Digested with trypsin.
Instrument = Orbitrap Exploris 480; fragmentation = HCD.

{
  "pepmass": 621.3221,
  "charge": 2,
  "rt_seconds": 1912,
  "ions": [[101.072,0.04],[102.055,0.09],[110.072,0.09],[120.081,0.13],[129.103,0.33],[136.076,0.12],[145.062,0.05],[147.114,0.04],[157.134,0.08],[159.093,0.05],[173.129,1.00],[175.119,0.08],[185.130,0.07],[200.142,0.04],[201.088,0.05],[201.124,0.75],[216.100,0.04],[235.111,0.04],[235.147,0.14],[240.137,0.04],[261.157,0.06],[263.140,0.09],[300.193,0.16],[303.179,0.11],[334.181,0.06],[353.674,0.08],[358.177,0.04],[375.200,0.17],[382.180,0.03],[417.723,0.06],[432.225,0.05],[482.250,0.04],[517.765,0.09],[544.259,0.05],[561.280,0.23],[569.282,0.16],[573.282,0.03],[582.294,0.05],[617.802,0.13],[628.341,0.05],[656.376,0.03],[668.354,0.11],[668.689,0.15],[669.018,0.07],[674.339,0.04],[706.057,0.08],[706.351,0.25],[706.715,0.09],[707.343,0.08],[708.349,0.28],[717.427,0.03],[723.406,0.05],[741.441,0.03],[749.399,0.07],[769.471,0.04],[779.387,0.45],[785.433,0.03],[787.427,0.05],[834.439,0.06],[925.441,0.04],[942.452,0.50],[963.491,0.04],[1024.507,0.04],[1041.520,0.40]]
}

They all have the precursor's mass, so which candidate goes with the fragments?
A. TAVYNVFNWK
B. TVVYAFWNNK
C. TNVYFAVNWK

Candidate B: TVVYAFWNNK.

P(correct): 99%
Ions assigned: 147.114: y1; 261.157: y2; 375.200: y3; 561.280: y4; 708.349: y5; 779.387: y6; 942.452: y7; 1041.520: y8; 201.124: b2; 300.193: b3; 129.103: y1-H2O; 358.177: y3-NH3; 544.259: y4-NH3; 173.129: a2; 235.147: int(VY-CO); 263.140: int(VY); 382.180: int(YAF); 120.081: imm(F); 136.076: imm(Y); 159.093: imm(W)